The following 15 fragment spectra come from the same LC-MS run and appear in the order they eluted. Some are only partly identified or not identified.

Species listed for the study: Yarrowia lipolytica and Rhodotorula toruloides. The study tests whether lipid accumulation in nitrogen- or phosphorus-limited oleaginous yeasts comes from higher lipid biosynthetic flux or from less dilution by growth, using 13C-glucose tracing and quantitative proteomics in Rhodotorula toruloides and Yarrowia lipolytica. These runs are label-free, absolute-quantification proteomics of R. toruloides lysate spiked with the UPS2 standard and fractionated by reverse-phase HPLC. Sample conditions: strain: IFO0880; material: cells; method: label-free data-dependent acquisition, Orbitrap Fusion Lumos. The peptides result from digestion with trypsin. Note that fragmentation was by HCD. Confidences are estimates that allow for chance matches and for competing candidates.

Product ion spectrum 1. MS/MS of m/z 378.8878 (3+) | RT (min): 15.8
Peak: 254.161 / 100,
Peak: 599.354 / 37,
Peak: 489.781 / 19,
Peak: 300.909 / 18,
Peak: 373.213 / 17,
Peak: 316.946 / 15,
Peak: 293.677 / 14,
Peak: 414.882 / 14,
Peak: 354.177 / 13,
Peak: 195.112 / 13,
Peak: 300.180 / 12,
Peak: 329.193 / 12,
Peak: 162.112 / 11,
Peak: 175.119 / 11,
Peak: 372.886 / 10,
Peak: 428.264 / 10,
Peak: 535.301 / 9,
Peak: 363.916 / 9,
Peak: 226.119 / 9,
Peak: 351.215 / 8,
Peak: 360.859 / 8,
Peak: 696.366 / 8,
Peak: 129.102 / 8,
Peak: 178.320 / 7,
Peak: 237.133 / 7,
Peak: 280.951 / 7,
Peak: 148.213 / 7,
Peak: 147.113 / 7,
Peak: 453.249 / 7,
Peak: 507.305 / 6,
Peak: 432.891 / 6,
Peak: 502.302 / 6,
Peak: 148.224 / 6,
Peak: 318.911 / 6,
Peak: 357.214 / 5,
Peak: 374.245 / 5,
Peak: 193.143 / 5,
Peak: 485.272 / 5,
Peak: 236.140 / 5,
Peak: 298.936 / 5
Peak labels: [(147.113, "y_1 +K"), (374.245, "y_3 +QV"), (502.302, "y_4 +Q"), (599.354, "y_5 +P"), (300.180, "y_5^2"), (254.161, "b_2 +RP"), (351.215, "b_3 +P"), (535.301, "b_5 +PS"), (129.102, "y_1-18"), (357.214, "y_3-17"), (485.272, "y_4-17"), (237.133, "b_2-17"), (507.305, "a_5"), (195.112, "internal PP"), (226.119, "internal PQ"), (354.177, "internal PQQ"), (453.249, "internal PQQV")]
Ranked matches:
#1 RPPPSPQQVK via the M+1 peak, probability 99%

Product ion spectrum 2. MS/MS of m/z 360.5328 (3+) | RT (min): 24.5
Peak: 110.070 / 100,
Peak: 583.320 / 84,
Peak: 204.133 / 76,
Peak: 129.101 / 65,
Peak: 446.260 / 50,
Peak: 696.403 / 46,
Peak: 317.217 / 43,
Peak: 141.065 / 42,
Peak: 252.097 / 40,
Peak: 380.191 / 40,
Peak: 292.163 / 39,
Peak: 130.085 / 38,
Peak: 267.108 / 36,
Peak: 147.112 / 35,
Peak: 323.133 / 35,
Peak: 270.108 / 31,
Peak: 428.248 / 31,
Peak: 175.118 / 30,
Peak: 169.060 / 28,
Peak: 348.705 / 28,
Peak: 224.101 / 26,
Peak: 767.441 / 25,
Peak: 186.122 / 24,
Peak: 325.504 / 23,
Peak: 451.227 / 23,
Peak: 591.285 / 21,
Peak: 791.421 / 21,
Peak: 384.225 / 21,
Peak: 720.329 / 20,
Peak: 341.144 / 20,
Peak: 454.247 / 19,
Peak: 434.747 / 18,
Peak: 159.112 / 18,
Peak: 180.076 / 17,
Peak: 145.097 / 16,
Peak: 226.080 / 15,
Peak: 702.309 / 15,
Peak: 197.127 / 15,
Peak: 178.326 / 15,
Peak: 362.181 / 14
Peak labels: [(147.112, "y_1 +K"), (204.133, "y_2 +G"), (317.217, "y_3 +I"), (159.112, "y_3^2"), (446.260, "y_4 +E"), (583.320, "y_5 +H"), (292.163, "y_5^2"), (696.403, "y_6 +L"), (348.705, "y_6^2"), (767.441, "y_7 +A"), (384.225, "y_7^2"), (434.747, "y_8^2 +T"), (129.101, "y_1-18"), (130.085, "y_1-17"), (186.122, "y_2-18"), (428.248, "y_4-18"), (141.065, "internal T(-h2o)G"), (267.108, "internal HE"), (362.181, "internal LHE-18"), (380.191, "internal LHE"), (451.227, "internal ALHE"), (110.070, "Imm-H")]
Ranked matches:
#1 AT(-h2o)GTALHEIGK, probability 60%
#2 ATGT(-h2o)ALHEIGK, probability 25%
These differ only in where the modification sits.

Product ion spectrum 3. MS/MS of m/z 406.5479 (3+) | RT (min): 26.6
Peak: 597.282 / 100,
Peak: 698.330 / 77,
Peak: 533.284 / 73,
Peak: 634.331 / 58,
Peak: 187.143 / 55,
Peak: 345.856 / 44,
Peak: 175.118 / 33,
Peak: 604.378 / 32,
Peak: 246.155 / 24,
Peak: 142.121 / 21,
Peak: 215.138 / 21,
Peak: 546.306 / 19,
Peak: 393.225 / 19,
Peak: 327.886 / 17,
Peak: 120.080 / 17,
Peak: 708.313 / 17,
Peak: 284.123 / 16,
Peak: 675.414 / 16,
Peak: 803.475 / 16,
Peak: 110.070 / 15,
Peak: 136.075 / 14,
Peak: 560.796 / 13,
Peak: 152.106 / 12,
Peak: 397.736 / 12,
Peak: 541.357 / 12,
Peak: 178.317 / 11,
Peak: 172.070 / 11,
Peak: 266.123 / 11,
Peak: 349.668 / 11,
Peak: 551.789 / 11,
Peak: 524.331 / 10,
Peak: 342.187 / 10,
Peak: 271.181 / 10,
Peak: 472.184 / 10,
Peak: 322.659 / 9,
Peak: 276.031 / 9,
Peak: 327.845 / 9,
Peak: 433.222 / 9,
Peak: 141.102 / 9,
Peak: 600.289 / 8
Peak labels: [(604.378, "y_5"), (675.414, "y_6 +A"), (803.475, "y_8 +GA"), (560.796, "y_11^2 +ADM"), (284.123, "b_3 +PAD"), (472.184, "b_5 +MG"), (551.789, "y_11-18^2"), (141.102, "a_2")]
Ranked matches:
#1 PADMGAATSRIK, probability 85%

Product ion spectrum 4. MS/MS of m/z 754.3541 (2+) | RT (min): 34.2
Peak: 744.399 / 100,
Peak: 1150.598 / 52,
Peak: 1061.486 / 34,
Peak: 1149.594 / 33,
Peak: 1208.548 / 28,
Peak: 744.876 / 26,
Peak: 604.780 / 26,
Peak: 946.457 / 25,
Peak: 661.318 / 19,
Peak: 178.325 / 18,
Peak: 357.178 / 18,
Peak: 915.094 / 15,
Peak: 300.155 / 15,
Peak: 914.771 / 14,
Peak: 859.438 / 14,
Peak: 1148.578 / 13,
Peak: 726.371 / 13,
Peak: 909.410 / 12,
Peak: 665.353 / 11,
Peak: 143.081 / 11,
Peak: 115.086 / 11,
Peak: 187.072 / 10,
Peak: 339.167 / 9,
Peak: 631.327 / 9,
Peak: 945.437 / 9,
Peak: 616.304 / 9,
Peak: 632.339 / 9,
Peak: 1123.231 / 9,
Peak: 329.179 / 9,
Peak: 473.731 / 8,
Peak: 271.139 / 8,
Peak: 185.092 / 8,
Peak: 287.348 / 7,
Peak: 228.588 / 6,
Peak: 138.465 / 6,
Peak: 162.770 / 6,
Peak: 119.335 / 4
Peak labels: [(744.399, "y_7"), (859.438, "y_8 +D"), (946.457, "y_9 +S"), (473.731, "y_9^2"), (1061.486, "y_10 +D"), (1208.548, "y_11 +F"), (604.780, "y_11^2"), (661.318, "y_12^2 +I"), (187.072, "b_2 +GE"), (300.155, "b_3 +I")]
Ranked matches:
#1 GEIFDSDPAGSERK, probability 90%

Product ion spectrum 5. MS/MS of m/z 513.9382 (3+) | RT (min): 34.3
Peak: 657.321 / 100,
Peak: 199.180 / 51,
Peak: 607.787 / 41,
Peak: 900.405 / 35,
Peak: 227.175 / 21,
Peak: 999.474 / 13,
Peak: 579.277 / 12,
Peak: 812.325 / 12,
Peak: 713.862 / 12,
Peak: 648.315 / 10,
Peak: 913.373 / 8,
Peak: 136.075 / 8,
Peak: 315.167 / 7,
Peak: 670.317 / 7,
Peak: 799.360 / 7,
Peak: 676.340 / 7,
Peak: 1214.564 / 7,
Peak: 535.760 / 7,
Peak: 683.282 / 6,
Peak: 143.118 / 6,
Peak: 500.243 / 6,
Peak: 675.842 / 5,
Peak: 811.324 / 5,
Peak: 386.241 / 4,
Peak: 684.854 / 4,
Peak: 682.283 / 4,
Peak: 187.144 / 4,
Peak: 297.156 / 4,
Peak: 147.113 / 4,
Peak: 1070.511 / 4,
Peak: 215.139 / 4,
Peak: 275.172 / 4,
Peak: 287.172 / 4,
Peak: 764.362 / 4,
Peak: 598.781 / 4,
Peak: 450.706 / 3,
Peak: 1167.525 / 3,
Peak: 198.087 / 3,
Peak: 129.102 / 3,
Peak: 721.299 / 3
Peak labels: [(147.113, "y_1 +K"), (275.172, "y_3 +GA"), (670.317, "y_6 +HEE"), (799.360, "y_7 +E"), (900.405, "y_8 +T"), (450.706, "y_8^2"), (999.474, "y_9 +V"), (500.243, "y_9^2"), (1070.511, "y_10 +A"), (535.760, "y_10^2"), (579.277, "y_11^2 +S"), (1214.564, "y_12 +G"), (607.787, "y_12^2"), (657.321, "y_13^2 +V"), (713.862, "y_14^2 +I"), (227.175, "b_2 +II"), (129.102, "y_1-18"), (598.781, "y_12-18^2"), (648.315, "y_13-18^2"), (199.180, "a_2"), (315.167, "internal VGSA")]
Ranked matches:
#1 IIVGSAVTEHEEGAK, probability 99%

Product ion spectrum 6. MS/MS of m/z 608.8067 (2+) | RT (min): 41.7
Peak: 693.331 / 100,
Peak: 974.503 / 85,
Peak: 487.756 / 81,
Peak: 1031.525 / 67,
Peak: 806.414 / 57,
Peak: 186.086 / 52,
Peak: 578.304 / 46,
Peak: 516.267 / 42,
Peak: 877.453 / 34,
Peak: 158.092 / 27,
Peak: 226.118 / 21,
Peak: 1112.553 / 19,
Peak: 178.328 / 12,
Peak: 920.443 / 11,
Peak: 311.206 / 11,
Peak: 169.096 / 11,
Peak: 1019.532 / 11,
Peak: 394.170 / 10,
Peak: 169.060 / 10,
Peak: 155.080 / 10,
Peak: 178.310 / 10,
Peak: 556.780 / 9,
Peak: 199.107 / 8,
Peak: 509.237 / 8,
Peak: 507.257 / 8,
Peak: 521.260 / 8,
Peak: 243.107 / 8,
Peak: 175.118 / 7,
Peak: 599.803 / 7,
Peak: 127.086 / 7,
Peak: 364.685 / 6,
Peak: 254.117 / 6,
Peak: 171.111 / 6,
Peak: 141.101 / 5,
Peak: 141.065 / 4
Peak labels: [(175.118, "y_1 +R"), (578.304, "y_5"), (693.331, "y_6 +D"), (806.414, "y_7 +L"), (877.453, "y_8 +A"), (974.503, "y_9 +P"), (487.756, "y_9^2"), (1031.525, "y_10 +G"), (516.267, "y_10^2"), (186.086, "b_2 +NA"), (243.107, "b_3 +G"), (169.060, "b_2-17"), (394.170, "b_5-17"), (507.257, "b_6-17"), (158.092, "a_2"), (599.803, "precursor-18^2"), (127.086, "internal GP-28"), (141.101, "internal PA-28"), (155.080, "internal GP"), (169.096, "internal PA"), (226.118, "internal AGP")]
Ranked matches:
#1 NAGPALDGQFAR, probability 99%

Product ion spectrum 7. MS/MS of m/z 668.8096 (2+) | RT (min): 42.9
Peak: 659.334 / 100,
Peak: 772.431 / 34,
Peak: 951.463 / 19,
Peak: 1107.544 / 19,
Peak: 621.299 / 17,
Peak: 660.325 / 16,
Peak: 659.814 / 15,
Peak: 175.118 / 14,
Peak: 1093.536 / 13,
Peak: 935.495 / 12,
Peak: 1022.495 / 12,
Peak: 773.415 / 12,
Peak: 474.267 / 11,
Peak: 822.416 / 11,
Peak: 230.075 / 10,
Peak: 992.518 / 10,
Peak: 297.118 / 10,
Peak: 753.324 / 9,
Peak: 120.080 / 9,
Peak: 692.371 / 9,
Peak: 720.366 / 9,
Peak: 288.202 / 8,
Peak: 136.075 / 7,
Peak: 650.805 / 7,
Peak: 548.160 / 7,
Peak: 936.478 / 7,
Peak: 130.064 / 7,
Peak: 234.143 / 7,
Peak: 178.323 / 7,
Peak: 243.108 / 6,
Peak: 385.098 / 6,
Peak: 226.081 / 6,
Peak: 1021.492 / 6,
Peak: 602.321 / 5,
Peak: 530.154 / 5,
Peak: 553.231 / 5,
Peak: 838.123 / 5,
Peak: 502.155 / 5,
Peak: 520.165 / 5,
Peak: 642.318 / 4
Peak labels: [(175.118, "y_1 +R"), (288.202, "y_2 +L"), (474.267, "y_4 +GE"), (602.321, "y_5 +Q"), (772.431, "y_7 +IG"), (935.495, "y_8 +Y"), (992.518, "y_9 +G"), (1107.544, "y_10 +N(deam)"), (230.075, "b_2 +DN"), (642.318, "y_6-17"), (385.098, "b_4-17"), (548.160, "b_5-17"), (659.814, "precursor-18^2"), (243.108, "internal GQG"), (136.075, "Imm-Y")]
Ranked matches:
#1 DNN(deam)GYIGQGELR, probability 98%

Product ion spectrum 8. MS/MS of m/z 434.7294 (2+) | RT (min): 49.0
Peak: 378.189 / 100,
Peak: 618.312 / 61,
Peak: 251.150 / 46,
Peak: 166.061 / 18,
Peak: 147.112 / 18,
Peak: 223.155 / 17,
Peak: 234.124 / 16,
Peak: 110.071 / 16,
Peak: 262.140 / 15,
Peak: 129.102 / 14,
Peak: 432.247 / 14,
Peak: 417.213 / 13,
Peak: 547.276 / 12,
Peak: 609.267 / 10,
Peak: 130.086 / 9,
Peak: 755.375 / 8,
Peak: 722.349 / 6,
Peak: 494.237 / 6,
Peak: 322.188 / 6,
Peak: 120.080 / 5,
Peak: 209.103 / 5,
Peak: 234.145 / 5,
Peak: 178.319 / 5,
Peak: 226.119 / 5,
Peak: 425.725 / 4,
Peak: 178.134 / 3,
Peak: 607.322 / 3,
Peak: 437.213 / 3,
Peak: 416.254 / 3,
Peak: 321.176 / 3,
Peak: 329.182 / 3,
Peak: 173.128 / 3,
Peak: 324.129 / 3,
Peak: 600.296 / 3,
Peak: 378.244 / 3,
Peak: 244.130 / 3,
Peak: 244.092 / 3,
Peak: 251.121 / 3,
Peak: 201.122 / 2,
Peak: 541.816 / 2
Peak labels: [(147.112, "y_1 +K"), (262.140, "y_2 +D"), (432.247, "y_4 +GL"), (547.276, "y_5 +D"), (618.312, "y_6 +A"), (755.375, "y_7 +H"), (378.189, "y_7^2"), (251.150, "b_2 +LH"), (322.188, "b_3 +A"), (437.213, "b_4 +D"), (494.237, "b_5 +G"), (607.322, "b_6 +L"), (722.349, "b_7 +D"), (129.102, "y_1-18"), (130.086, "y_1-17"), (244.130, "y_2-18"), (600.296, "y_6-18"), (223.155, "a_2"), (425.725, "precursor-18^2"), (209.103, "internal HA"), (244.092, "internal ADG"), (324.129, "internal HAD"), (110.071, "Imm-H")]
Ranked matches:
#1 LHADGLDK, probability 99%

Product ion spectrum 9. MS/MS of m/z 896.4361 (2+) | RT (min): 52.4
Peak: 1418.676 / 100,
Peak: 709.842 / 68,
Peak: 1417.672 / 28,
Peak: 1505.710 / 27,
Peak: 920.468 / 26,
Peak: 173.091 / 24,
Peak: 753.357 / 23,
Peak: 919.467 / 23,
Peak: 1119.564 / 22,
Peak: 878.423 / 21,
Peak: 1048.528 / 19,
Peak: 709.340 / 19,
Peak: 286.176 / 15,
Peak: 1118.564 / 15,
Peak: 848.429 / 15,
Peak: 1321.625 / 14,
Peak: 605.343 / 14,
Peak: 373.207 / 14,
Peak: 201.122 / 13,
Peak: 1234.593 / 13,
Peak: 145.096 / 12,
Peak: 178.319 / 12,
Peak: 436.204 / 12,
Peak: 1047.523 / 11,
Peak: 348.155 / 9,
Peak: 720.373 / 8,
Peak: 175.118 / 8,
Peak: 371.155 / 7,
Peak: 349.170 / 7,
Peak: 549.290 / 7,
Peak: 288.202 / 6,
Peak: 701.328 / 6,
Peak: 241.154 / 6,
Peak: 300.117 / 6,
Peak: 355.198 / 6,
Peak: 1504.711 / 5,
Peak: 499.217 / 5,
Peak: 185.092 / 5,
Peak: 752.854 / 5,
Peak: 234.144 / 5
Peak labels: [(175.118, "y_1 +R"), (288.202, "y_2 +L"), (605.343, "y_5 +SMV"), (720.373, "y_6 +D"), (848.429, "y_7 +Q"), (919.467, "y_8 +A"), (1047.523, "y_9 +Q"), (1118.564, "y_10 +A"), (1417.672, "y_13 +PSD"), (709.340, "y_13^2"), (1504.711, "y_14 +S"), (752.854, "y_14^2"), (173.091, "b_2 +TA"), (286.176, "b_3 +L"), (373.207, "b_4 +S"), (355.198, "b_4-18"), (145.096, "a_2"), (300.117, "internal PSD"), (371.155, "internal PSDA"), (499.217, "internal PSDAQ"), (709.842, "y_13^2 iso1"), (753.357, "y_14^2 iso1"), (920.468, "y_8 iso1"), (1048.528, "y_9 iso1"), (1119.564, "y_10 iso1"), (1418.676, "y_13 iso1"), (1505.710, "y_14 iso1")]
Ranked matches:
#1 TALSPSDAQAQDSMVLR via the M+2 peak, probability 90%

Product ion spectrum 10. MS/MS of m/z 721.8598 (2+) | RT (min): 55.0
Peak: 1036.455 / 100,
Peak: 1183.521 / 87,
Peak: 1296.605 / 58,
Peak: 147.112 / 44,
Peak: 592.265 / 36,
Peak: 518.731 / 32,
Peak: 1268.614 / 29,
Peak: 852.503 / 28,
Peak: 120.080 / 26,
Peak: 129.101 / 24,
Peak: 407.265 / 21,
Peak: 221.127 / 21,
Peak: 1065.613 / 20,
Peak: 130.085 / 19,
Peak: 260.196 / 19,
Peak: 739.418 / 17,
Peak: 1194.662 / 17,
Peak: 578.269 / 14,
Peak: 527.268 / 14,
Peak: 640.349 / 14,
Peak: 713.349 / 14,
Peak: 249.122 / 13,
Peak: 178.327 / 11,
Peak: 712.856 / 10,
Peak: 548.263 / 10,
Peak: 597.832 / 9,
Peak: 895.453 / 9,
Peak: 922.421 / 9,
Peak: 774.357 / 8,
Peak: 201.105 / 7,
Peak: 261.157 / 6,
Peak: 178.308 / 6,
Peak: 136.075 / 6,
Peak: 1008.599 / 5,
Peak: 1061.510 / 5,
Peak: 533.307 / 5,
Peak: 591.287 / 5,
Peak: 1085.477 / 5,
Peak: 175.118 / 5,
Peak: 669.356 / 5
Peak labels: [(147.112, "y_1 +K"), (260.196, "y_2 +I"), (407.265, "y_3 +F"), (669.356, "y_5 +FD"), (895.453, "y_7 +PE"), (548.263, "b_4"), (774.357, "b_6 +PE"), (1036.455, "b_8 +FD"), (518.731, "b_8^2"), (1183.521, "b_9 +F"), (592.265, "b_9^2"), (1296.605, "b_10 +I"), (129.101, "y_1-18"), (130.085, "y_1-17"), (201.105, "a_2"), (1268.614, "a_10"), (712.856, "precursor-18^2"), (713.349, "precursor-17^2"), (261.157, "internal FI"), (120.080, "Imm-F"), (136.075, "Imm-Y")]
Ranked matches:
#1 PMYRPEFDFIK, probability 99%

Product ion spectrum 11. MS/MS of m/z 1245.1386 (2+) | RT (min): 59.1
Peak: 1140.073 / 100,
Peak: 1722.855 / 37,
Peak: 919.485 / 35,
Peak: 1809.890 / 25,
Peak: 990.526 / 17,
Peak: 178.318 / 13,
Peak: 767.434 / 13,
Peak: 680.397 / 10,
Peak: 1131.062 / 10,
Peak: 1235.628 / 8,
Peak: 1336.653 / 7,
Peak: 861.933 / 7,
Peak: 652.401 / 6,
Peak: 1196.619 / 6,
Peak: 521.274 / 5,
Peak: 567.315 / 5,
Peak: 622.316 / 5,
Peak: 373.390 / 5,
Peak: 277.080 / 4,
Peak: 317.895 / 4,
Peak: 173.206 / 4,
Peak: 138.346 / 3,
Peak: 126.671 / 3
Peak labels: [(521.274, "y_5"), (622.316, "y_6 +T"), (919.485, "y_9 +PSL"), (990.526, "y_10 +A"), (1235.628, "y_13 +SSA"), (1722.855, "y_18"), (861.933, "y_18^2"), (1809.890, "y_19 +S"), (1140.073, "y_24^2"), (1196.619, "y_25^2 +L"), (567.315, "b_6"), (680.397, "b_7 +I"), (767.434, "b_8 +S"), (1131.062, "y_24-18^2"), (652.401, "a_7")]
Ranked matches:
#1 PLPTTGISPTSTTSSAAPSLTASTSR, probability 90%

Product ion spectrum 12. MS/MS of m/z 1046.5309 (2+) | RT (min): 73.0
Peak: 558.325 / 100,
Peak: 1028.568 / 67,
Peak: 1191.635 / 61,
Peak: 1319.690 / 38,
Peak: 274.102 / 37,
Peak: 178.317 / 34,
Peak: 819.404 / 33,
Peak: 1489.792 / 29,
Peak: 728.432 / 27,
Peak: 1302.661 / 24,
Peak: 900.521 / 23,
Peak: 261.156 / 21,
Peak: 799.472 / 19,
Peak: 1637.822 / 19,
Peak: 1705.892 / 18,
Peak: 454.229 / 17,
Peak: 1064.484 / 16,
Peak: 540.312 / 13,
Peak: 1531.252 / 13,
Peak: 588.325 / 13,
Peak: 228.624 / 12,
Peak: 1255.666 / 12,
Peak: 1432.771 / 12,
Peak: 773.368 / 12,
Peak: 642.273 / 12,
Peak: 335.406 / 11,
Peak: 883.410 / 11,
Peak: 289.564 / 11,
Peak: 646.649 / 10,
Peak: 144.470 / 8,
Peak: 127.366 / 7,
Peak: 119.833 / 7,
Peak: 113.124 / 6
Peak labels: [(261.156, "y_2 +NK"), (558.325, "y_5 +PSL"), (728.432, "y_7 +GL"), (799.472, "y_8 +A"), (900.521, "y_9 +T"), (1028.568, "y_11 +GA"), (1191.635, "y_12 +Y"), (1319.690, "y_13 +Q"), (1432.771, "y_14 +L"), (1489.792, "y_15 +G"), (1705.892, "y_17 +SE"), (274.102, "b_3 +SDA"), (773.368, "b_8"), (1064.484, "b_10 +QY"), (540.312, "y_5-18"), (1302.661, "y_13-17"), (642.273, "b_7-18"), (883.410, "b_9-18")]
Ranked matches:
#1 SDALSEGLQYGATAGLPSLNK, probability 99%

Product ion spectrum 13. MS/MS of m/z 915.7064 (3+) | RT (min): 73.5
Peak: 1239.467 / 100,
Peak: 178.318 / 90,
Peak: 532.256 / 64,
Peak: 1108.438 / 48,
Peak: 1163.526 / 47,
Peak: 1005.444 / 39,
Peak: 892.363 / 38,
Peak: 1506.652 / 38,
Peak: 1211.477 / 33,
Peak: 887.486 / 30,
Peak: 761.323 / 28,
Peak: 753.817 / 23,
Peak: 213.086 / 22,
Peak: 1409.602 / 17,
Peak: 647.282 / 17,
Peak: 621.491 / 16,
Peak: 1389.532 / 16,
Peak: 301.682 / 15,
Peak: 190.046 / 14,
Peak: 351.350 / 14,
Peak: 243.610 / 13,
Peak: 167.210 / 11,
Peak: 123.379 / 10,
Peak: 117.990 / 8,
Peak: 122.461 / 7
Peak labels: [(532.256, "y_4"), (647.282, "y_5 +D"), (761.323, "y_6 +N"), (892.363, "y_7 +M"), (1005.444, "y_8 +L"), (1163.526, "y_10 +SA"), (1409.602, "y_12 +DM"), (1506.652, "y_13 +P"), (753.817, "y_13^2"), (1108.438, "b_12"), (1239.467, "b_13 +M"), (1211.477, "b_24-18^2"), (213.086, "internal PD")]
Ranked matches:
#1 RMMESMGGGGGGMPDMSALMNDPEMR, probability 90%

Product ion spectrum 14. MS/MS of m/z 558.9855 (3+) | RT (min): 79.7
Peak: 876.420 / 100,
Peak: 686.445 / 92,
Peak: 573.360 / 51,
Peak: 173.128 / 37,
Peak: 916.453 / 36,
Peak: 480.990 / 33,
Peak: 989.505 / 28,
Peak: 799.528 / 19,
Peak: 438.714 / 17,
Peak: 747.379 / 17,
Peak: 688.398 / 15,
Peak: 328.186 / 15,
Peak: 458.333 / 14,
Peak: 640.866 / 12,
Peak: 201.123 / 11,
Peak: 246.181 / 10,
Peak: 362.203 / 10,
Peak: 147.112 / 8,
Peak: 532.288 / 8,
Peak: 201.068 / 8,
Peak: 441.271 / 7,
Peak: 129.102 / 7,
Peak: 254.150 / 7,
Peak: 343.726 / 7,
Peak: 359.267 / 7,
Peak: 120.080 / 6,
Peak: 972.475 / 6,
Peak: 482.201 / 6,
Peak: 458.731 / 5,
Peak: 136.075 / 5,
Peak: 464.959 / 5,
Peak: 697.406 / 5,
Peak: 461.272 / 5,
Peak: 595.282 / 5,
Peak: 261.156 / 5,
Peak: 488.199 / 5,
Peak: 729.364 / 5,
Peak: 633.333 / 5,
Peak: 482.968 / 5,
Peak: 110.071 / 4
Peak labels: [(147.112, "y_1 +K"), (246.181, "y_2 +V"), (359.267, "y_3 +L"), (458.333, "y_4 +V"), (573.360, "y_5 +D"), (686.445, "y_6 +L"), (343.726, "y_6^2"), (799.528, "y_7 +L"), (640.866, "y_11^2"), (697.406, "y_12^2 +I"), (532.288, "b_5"), (633.333, "b_6 +T"), (747.379, "b_7 +N"), (876.420, "b_8 +E"), (438.714, "b_8^2"), (989.505, "b_9 +L"), (129.102, "y_1-18"), (688.398, "y_12-18^2"), (729.364, "b_7-18"), (972.475, "b_9-17"), (254.150, "a_3"), (328.186, "internal LDV"), (441.271, "internal LLDV"), (482.201, "internal HTNE"), (110.071, "Imm-H")]
Ranked matches:
#1 (pyro)-EAVIHTNELLDVLVK, probability 70%

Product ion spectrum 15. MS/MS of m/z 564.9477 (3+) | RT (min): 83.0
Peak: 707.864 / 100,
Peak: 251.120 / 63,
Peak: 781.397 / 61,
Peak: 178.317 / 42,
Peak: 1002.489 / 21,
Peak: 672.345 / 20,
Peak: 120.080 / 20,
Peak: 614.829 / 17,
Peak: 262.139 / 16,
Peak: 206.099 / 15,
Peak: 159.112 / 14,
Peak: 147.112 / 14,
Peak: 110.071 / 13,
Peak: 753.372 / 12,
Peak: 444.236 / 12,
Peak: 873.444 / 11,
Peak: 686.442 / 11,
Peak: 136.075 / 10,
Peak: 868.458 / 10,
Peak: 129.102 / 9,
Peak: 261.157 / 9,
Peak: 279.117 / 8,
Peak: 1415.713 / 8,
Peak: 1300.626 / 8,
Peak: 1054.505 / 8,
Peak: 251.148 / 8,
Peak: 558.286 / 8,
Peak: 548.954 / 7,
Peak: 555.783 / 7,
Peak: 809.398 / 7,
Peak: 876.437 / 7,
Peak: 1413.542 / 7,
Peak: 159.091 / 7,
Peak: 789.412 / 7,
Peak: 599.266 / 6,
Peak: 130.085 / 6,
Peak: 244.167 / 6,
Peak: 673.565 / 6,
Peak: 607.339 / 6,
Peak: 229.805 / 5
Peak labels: [(147.112, "y_1 +K"), (262.139, "y_2 +D"), (607.339, "y_5 +FVV"), (873.444, "y_7 +HE"), (1002.489, "y_8 +E"), (558.286, "y_9^2 +L"), (614.829, "y_10^2 +L"), (672.345, "y_11^2 +D"), (707.864, "y_12^2 +A"), (781.397, "y_13^2 +F"), (279.117, "b_2 +MF"), (129.102, "y_1-18"), (130.085, "y_1-17"), (251.120, "a_2"), (110.071, "Imm-H"), (120.080, "Imm-F")]
Ranked matches:
#1 MFADLLEHEFVVDK, probability 99%